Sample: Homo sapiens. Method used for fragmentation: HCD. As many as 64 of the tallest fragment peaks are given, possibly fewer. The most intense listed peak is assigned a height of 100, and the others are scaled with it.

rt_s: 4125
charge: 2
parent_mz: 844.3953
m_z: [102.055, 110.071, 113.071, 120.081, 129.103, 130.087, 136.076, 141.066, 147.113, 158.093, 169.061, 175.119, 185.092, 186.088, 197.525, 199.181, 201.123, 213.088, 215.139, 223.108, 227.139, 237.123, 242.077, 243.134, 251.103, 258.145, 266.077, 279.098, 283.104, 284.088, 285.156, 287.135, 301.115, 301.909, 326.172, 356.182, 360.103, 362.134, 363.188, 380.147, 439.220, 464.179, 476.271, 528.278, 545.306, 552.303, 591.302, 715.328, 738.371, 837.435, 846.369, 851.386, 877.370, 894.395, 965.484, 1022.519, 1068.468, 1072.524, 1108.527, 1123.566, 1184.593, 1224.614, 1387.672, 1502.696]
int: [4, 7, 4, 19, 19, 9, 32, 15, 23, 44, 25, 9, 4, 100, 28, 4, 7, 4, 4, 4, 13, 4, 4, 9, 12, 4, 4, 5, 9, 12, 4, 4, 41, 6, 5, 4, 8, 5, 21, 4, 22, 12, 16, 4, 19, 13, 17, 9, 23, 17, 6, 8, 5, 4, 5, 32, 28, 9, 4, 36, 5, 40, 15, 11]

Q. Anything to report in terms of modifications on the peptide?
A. No reportable modification.

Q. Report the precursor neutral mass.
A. Mass (neutral) 1686.776 Da, computed as (m/z − 1.00728) × 2.

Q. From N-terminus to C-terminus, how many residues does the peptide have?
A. Residue count: 15.

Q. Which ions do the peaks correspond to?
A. 186.09 is b2, 158.09 is a2, 301.12 is b3, 1224.61 is y11, 1123.57 is y10, 1022.52 is y9, 136.08 is imm. Y, 169.06 is b2-NH3, 738.37 is y6, 147.11 is y1, 363.19 is y3, 129.10 is y1-H2O, 120.08 is imm. F, 837.44 is y7, 591.30 is y5, 476.27 is y4, 1387.67 is y12, 251.10 is internal DY-CO, 284.09 is b3-NH3, 464.18 is b4, 1502.70 is y13, 283.10 is b3-H2O, 130.09 is y1-NH3, 201.12 is internal LS, 279.10 is internal DY, 362.13 is internal DYT-H2O, 258.15 is y2-H2O, 380.15 is internal DYT, 102.06 is imm. E, 285.16 is internal GQV, 287.14 is internal TGQ

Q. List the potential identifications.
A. NADYTTGQVFDLSEK
P(correct): 99%

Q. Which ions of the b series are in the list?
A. b2, b3 and b4.

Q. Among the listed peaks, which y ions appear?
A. y1, y3, y4, y5, y6, y7, y9, y10, y11, y12 and y13.